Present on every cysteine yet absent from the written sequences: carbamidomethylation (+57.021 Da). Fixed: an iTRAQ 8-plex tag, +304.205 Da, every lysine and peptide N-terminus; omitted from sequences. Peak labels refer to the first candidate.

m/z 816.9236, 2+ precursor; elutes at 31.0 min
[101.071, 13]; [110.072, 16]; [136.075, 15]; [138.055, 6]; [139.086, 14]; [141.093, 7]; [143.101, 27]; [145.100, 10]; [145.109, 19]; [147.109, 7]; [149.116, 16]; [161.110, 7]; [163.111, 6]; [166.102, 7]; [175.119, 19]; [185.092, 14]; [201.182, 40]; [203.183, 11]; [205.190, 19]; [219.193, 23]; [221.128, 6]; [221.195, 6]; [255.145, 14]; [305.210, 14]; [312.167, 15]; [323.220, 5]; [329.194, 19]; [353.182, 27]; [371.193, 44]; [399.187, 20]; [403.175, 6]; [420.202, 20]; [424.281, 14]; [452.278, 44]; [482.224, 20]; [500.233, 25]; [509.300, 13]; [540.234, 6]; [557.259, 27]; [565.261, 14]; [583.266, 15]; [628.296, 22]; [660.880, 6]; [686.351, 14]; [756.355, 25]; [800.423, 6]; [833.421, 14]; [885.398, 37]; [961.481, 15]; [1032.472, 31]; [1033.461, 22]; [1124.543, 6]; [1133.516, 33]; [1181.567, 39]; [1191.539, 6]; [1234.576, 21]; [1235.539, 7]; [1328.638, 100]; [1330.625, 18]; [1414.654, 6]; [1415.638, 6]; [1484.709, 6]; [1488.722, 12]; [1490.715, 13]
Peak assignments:
ion	m/z
b1	452.28
y10	1181.57
y1	175.12
y3	329.19
imm Y	136.08
y8	961.48
y3-NH3	312.17
a1	424.28
cleaved tag	305.21
y7	833.42
y6	686.35
y2-NH3	255.15
imm Q	101.07
b2	509.30
b4	800.42
y9	1124.54
Sequence: FGYQFTQQGPR
Probability: 0.99
Molecular formula: C68[13C]7H109N20[15N]O20 | Calculated monoisotopic mass: 1631.8363 Da | Precursor mass error: -2.2 ppm | Share of listed intensity explained: 24% | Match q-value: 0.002 | Precursor neutral mass: 1631.833 Da | Residues whose order the peaks leave open: T6-Q8, G9-P10

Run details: Digestion: trypsin. The peptides were measured on Q Exactive.